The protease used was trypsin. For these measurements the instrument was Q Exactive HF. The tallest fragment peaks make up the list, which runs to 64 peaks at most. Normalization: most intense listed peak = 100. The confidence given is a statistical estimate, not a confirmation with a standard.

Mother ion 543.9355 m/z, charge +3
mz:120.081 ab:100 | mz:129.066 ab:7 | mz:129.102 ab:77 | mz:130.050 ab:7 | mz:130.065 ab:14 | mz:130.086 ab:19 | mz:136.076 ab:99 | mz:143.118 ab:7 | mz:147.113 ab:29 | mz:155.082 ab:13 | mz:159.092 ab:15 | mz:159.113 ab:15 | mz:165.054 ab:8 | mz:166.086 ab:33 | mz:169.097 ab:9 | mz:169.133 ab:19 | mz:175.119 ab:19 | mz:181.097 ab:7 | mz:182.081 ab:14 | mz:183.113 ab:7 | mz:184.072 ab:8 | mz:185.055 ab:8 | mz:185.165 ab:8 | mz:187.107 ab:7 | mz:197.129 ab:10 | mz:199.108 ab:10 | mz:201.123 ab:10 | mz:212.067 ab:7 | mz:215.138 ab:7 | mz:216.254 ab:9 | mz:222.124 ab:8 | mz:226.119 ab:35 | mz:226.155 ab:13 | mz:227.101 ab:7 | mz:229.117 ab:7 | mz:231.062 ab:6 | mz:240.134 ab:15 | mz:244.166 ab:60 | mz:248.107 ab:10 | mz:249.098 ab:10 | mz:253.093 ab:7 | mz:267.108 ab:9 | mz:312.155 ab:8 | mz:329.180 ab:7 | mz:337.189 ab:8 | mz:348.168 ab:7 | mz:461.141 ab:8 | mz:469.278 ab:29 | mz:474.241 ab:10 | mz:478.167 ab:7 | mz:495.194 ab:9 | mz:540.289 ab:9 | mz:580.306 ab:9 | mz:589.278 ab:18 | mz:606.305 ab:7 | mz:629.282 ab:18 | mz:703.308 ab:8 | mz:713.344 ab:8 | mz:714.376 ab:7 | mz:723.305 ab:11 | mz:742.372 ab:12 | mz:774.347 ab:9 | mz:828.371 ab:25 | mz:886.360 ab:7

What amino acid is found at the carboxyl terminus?
Lysine, i.e. K.

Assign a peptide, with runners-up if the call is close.
QKWYPVDDEPQPK
Confidence: 0.99

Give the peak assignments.
120.081 b2-H2O^2, 129.102 y1-H2O, 130.086 y1-NH3, 136.076 immonium Y, 147.113 y1, 159.092 immonium W, 169.133 int. PV-CO, 197.129 int. PV, 199.108 int. EP-CO, 222.124 b3^2, 226.119 int. PQ, 226.155 y2-H2O, 227.101 int. EP, 231.062 int. DD, 240.134 b2-NH3, 244.166 y2, 312.155 int. PVD, 348.168 y6-H2O^2, 469.278 y4, 580.306 y5-H2O, 589.278 b4-NH3, 606.305 b4, 713.344 y6, 742.372 y12-H2O^2, 828.371 y7

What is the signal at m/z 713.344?
m/z 713.344: y6, the last 6 residues (DEPQPK), charge 1+.

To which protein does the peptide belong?
60S ribosomal protein L6 (AFUA_1G11130, Q4WSZ2, Aspergillus fumigatus), residues 25 to 37; the same sequence is also encoded elsewhere (other genes: 1).